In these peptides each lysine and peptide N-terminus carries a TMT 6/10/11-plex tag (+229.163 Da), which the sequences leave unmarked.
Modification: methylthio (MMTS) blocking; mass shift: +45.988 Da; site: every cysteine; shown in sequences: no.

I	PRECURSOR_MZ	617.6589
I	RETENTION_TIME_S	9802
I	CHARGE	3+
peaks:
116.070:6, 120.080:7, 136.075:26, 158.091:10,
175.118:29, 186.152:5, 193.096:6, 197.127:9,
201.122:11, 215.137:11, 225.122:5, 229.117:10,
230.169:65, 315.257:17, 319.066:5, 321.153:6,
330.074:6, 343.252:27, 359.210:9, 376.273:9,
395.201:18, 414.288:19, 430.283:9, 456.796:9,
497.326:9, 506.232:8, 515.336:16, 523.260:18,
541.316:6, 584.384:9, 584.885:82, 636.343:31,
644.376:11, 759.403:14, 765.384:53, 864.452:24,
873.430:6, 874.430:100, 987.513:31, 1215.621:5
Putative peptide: IATEDDLVEIQGYR
Confidence in the match: secure
Could also be: none found
Modifications: only the fixed ones; Elemental formula: C78[13C]4H132N19[15N]O28; Theoretical neutral mass: 1849.9624 Da; Error: -4.1 ppm; Share of listed intensity explained: 74%; Source protein: Mitofusin-1 (Mfn1, Q8R4Z9); Location: 48-61
Identified fragments: 175.118 (y1 +R), 395.201 (y3 +GY), 523.260 (y4 +Q), 636.343 (y5 +I), 765.384 (y6 +E), 864.452 (y7 +V), 343.252 (b1 +I), 414.288 (b2 +A), 515.336 (b3 +T), 644.376 (b4 +E), 759.403 (b5 +D), 874.430 (b6 +D), 987.513 (b7 +L), 1215.621 (b9 +VE), 158.091 (y1-NH3), 321.153 (y2-NH3), 506.232 (y4-NH3), 497.326 (b3-H2O), 315.257 (a1), 201.122 (internal DL-CO), 229.117 (internal DL), 136.075 (immonium Y), 230.169 (tag ion)

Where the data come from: The study's record names Mus musculus and Rattus norvegicus. Enzyme: trypsin. Data were collected on Q Exactive HF.